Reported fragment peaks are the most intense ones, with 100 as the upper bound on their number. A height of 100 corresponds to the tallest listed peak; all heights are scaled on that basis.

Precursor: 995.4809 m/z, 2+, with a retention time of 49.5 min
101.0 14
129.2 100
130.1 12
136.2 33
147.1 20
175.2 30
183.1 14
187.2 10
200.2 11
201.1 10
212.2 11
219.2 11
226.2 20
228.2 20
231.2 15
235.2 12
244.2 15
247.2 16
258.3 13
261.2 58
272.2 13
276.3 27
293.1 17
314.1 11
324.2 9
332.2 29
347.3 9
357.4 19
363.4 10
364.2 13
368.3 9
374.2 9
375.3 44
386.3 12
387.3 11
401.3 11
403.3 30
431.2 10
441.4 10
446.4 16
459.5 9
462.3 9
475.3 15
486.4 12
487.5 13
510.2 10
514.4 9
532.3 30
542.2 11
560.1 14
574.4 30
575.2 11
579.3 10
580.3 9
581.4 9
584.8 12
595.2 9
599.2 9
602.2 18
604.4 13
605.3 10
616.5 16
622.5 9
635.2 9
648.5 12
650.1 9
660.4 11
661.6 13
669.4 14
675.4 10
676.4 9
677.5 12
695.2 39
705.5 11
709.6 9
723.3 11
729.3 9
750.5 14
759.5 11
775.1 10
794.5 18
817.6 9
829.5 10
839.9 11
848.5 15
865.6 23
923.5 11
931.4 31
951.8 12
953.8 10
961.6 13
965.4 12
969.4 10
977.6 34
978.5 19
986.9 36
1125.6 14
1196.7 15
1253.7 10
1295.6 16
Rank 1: KFVQAYQSDEVYEAANK
Confidence in the match: 0.99
Theoretical neutral mass: 1988.9480 Da
Bond coverage: 14 of 16
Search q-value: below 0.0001
Order not shown by the fragments: Q4-A5, S8-D9
Peaks accounted for:
* 101.0 = a1
* 129.2 = y1-H2O
* 136.2 = imm Y
* 147.1 = y1
* 244.2 = y2-NH3
* 258.3 = b2-H2O
* 261.2 = y2
* 276.3 = b2
* 332.2 = y3
* 347.3 = a3
* 375.3 = b3
* 403.3 = y4
* 462.3 = y8++
* 475.3 = a4
* 486.4 = b4-NH3
* 532.3 = y5
* 574.4 = b5
* 575.2 = b5 iso1
* 695.2 = y6
* 794.5 = y7
* 848.5 = b7-NH3
* 865.6 = b7 or b15++
* 923.5 = y8
* 931.4 = y16++
* 986.9 = p-H2O++
* 1125.6 = y10
* 1196.7 = b10
* 1253.7 = y11
* 1295.6 = b11

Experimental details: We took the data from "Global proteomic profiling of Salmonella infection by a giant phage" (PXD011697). Cells pelleted, boiled in SDS buffer, separated on 12% SDS-PAGE, each lane cut into six slices, reduced (TCEP), alkylated (iodoacetamide), trypsin digested in gel; HPLC-ESI-MS/MS on Orbitrap Fusion Lumos. Conditions of this sample: organism: Salmonella enterica serovar Typhimurium; material: cells; medium: M9CA medium with glucose. The enzyme used for digestion was trypsin. These spectra were measured on Orbitrap Fusion Lumos. Fragment m/z values are accurate only to about 0.5.